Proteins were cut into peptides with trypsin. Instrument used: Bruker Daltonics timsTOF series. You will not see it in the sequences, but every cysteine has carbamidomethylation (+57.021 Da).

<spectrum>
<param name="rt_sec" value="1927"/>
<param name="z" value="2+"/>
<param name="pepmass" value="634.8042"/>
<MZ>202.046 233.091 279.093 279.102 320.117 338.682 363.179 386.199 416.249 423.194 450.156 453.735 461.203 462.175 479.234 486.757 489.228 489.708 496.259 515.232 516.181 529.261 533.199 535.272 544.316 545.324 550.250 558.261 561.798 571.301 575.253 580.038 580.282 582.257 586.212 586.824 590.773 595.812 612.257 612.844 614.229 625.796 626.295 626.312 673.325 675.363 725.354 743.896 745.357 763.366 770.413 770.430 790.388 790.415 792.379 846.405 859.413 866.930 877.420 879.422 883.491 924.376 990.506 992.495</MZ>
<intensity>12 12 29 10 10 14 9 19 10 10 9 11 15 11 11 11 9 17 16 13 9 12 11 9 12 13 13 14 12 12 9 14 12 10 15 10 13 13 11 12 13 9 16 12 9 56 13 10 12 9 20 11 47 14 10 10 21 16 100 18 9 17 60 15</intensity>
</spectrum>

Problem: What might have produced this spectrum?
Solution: YDLSDMQAVAR (very strong)

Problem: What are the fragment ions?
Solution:
y5 544.316
y6 675.363
y7 790.388
y8 877.420
y9 990.506
b2 279.102
b8 924.376
y8-H2O 859.413
y9-H2O 2+ 486.757
b4-H2O 461.203
precursor-H2O 2+ 625.796
precursor-NH3 2+ 626.295